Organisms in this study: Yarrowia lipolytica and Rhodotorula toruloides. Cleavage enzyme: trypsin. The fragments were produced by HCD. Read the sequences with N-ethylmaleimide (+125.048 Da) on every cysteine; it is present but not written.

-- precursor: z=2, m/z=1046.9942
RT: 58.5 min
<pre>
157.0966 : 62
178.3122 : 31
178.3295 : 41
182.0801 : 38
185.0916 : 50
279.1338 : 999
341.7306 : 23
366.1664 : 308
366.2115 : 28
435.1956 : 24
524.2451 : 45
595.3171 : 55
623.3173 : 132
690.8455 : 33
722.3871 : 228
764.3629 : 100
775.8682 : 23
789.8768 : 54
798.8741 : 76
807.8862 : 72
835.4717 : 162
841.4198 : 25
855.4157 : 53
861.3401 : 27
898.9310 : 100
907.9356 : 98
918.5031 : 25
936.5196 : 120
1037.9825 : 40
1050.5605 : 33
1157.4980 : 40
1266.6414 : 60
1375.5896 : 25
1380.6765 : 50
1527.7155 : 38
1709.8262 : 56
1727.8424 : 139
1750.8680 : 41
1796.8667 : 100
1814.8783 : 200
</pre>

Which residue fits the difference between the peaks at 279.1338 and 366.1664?
Taking the difference yields 87.0326, in agreement with serine (S), residue mass 87.0320.

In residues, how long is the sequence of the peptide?
20 residues.

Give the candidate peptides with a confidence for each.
{"LGESHVVLTGGTDNM[+15.9949]SLSPY": "99%"}

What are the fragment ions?
182.08 [y1] | 279.13 [y2] | 366.17 [y3] | 1157.50 [y11] | 524.25 [b5] | 623.32 [b6] | 722.39 [b7] | 835.47 [b8] | 936.52 [b9] | 1050.56 [b11] | 1266.64 [b13] | 1380.68 [b14] | 690.85 [b14²⁺] | 1527.72 [b15] | 764.36 [b15²⁺] | 807.89 [b16²⁺] | 1727.84 [b17] | 1814.88 [b18] | 907.94 [b18²⁺] | 918.50 [b9-H2O] | 798.87 [b16-H2O²⁺] | 1709.83 [b17-H2O] | 855.42 [b17-H2O²⁺] | 1750.87 [b18-CH4SO] | 1796.87 [b18-H2O] | 898.93 [b18-H2O²⁺] | 1037.98 [precursor-H2O²⁺] | 157.10 [internal SP-CO] | 185.09 [internal SP] | 435.20 [internal M[+15.9949]SLS]

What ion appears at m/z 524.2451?
The peak at m/z 524.2451 is b5: the first 5 residues (LGESH), charge 1+.

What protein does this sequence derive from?
3-ketoacyl-CoA thiolase, mitochondrial (Rt10032_c02g1019, A0A511K9I6, Rhodotorula toruloides), residues 104 to 123 (other genes whose proteins hold it: 3).

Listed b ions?
b5, b6, b7, b8, b9, b11, b13, b14, b15, b16, b17 and b18.